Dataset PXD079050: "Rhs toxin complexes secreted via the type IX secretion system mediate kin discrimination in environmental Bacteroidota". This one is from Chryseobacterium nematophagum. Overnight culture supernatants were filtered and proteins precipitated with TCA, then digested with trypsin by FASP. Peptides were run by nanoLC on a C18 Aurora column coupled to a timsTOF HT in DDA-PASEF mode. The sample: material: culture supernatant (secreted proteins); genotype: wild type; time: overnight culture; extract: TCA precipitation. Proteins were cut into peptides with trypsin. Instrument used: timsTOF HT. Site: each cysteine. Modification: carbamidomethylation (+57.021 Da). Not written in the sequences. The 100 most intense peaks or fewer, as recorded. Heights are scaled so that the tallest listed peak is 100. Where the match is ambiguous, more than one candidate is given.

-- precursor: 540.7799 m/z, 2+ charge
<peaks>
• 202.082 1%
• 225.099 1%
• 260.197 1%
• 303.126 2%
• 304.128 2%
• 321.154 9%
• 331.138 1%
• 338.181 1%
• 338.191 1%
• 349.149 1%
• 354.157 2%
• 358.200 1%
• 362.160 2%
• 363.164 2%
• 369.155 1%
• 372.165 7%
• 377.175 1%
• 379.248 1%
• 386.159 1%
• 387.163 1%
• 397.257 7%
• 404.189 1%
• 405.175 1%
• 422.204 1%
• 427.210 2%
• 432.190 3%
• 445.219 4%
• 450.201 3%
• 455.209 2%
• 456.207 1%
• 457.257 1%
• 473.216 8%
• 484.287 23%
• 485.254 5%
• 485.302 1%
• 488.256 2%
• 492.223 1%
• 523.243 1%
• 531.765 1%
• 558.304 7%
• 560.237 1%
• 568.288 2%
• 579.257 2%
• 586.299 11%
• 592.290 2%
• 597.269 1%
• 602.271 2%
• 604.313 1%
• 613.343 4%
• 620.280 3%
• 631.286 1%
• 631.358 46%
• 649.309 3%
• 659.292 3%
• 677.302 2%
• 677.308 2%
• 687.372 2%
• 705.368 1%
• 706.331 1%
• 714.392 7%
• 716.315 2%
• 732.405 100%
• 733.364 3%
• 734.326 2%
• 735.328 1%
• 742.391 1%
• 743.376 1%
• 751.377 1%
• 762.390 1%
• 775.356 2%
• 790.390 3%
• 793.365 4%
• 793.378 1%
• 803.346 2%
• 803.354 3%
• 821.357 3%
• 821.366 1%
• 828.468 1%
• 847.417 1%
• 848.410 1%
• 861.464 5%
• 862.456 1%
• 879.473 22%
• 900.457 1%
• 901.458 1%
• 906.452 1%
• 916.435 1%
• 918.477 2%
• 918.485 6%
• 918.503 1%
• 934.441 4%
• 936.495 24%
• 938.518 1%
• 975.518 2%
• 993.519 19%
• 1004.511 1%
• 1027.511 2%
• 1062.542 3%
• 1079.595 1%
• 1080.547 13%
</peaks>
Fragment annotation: {"260.197": "y2 +IK", "397.257": "y3 +H", "484.287": "y4 +S", "631.358": "y5 +F", "732.405": "y6 +T", "879.473": "y7 +F", "936.495": "y8 +G", "993.519": "y9 +G", "202.082": "b3 +SGG", "349.149": "b4 +F", "450.201": "b5 +T", "597.269": "b6 +F", "821.357": "b8 +SH", "934.441": "b9 +I", "379.248": "y3-H2O", "613.343": "y5-H2O", "714.392": "y6-H2O", "861.464": "y7-H2O", "862.456": "y7-NH3", "918.485": "y8-H2O", "975.518": "y9-H2O", "488.256": "y9-H2O(2+)", "331.138": "b4-H2O", "432.190": "b5-H2O", "579.257": "b6-H2O", "803.346": "b8-H2O", "916.435": "b9-H2O", "321.154": "a4", "422.204": "a5", "793.365": "a8", "906.452": "a9", "531.765": "p-H2O(2+)", "1080.547": "p", "225.099": "int. SH", "338.181": "int. SHI", "354.157": "int. FSH-H2O", "363.164": "int. GGFT", "372.165": "int. FSH", "473.216": "int. TFSH", "485.254": "int. FSHI"}
Call: SGGFTFSHIK
Assignment confidence: confident
Mass error: +4.9 ppm | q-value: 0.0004 | Specificity: one end was not made by the enzyme | Order not shown by the fragments: none